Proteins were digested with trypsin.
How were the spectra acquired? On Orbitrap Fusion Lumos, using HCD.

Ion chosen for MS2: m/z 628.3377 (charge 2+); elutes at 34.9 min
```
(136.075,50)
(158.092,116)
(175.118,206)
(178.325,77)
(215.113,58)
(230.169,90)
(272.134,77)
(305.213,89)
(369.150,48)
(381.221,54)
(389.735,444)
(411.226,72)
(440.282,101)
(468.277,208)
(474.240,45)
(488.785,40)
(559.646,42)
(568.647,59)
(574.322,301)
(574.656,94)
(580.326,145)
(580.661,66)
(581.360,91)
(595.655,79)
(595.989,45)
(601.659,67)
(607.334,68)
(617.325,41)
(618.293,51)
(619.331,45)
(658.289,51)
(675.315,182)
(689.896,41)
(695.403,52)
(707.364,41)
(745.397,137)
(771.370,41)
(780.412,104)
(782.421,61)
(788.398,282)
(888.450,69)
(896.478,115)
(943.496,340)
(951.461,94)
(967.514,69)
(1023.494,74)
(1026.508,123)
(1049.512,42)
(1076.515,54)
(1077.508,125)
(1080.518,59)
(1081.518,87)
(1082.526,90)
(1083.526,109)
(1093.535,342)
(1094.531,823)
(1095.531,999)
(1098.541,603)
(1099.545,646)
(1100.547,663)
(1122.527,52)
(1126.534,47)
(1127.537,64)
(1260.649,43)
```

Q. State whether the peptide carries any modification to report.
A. Yes, it is modified: a TMTpro tag on the N-terminus.

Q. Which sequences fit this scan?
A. [+304.2071]-YLGGSGGAGGR [very strong, 99%]

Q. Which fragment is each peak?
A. imm. Y = 136.075, y1-NH3 = 158.092, y1 = 175.118, y2-NH3 = 215.113, y3-NH3 = 272.134, whole tag = 305.213, a1 = 440.282, b1 = 468.277, y6 = 474.240, b2 = 581.360, y8 = 618.293, prec-H2O(2+) = 619.331, y9-NH3 = 658.289, y9 = 675.315, b4 = 695.403, y10-NH3 = 771.370, y10 = 788.398, b7 = 896.478, b8 = 967.514

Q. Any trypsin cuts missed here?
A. None.

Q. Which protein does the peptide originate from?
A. Sterile alpha motif domain-containing protein 1 (SAMD1, Q6SPF0), residues 257 to 267.

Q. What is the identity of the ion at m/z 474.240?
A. That peak, m/z 474.240, is y6: the last 6 residues (GGAGGR), charge 1+.